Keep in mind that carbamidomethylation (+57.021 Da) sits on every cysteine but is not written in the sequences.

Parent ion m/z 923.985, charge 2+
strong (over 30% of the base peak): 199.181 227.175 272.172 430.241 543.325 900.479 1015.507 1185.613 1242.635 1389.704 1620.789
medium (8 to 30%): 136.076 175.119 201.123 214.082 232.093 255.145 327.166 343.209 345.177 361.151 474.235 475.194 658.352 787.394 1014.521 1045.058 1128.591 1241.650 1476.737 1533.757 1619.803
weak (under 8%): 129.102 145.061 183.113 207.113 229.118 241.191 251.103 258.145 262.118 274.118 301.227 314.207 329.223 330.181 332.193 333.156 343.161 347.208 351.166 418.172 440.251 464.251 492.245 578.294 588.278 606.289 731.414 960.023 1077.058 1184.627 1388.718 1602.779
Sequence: LISGSFGGIN(+0.98)LEDISAPR (0.80) or LLSGSFGGIN(+0.98)LEDISAPR (0.20)
Peak labels under the best match:
  175.119 y1
  272.172 y2
  343.209 y3
  430.241 y4
  543.325 y5
  658.352 y6
  787.394 y7
  900.479 y8
  1015.507 y9
  1128.591 y10
  1185.613 y11
  1242.635 y12
  1389.704 y13
  1476.737 y14
  1533.757 y15
  1620.789 y16
  227.175 b2
  314.207 b3
  255.145 y2-NH3
  1602.779 y16-H2O
  440.251 b5-H2O
  199.181 a2
  145.061 internal-SG
  183.113 internal-IS-H2O
  201.123 internal-IS
  214.082 internal-SGS-H2O
  229.118 internal-IN(+0.98)
  232.093 internal-SGS
  258.145 internal-ISG
  262.118 internal-FGG
  343.161 internal-GGIN(+0.98)
  345.177 internal-ISGS

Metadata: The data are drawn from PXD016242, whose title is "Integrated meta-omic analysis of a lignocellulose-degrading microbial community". Conditions of this sample: organism: SEM1b microbial consortium (Ruminiclostridium thermocellum, Coprothermobacter proteolyticus, Methanothermobacter thermautotrophicus and others); material: cells from culture; medium: spruce cellulose medium; time: 23 h. Enzymatic digestion was performed using trypsin. The measurements used Q Exactive as the mass spectrometer and HCD for fragmentation.